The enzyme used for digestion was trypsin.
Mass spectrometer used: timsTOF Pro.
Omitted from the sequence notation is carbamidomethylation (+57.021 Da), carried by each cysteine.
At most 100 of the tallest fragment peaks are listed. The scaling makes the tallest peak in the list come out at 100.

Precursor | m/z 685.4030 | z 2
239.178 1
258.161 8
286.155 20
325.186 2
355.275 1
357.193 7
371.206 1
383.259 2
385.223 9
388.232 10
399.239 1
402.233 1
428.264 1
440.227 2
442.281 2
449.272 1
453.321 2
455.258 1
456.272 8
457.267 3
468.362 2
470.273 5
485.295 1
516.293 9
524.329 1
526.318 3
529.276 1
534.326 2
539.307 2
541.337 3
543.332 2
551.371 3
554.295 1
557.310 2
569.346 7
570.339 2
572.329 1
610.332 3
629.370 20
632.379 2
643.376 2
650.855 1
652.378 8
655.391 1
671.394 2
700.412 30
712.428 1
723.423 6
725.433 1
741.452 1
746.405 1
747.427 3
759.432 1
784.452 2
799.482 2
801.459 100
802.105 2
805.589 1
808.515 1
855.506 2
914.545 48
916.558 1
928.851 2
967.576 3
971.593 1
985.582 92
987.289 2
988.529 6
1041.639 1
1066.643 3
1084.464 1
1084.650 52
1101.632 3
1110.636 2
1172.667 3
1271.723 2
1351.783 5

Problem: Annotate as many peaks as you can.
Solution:
y4: 388.232
y5 +Q: 516.293
y6 +I: 629.370
y7 +A: 700.412
y8 +T: 801.459
y9 +L: 914.545
y10 +A: 985.582
y11 +V: 1084.650
b2 +VW: 286.155
b3 +V: 385.223
b5 +AL: 569.346
y4-NH3: 371.206
y10-H2O: 967.576
y11-H2O: 1066.643
b6-H2O: 652.378
b7-H2O: 723.423
a2: 258.161
WVA internal: 357.193

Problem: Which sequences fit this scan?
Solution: VWVALTAIQGVGR (very high, 99%)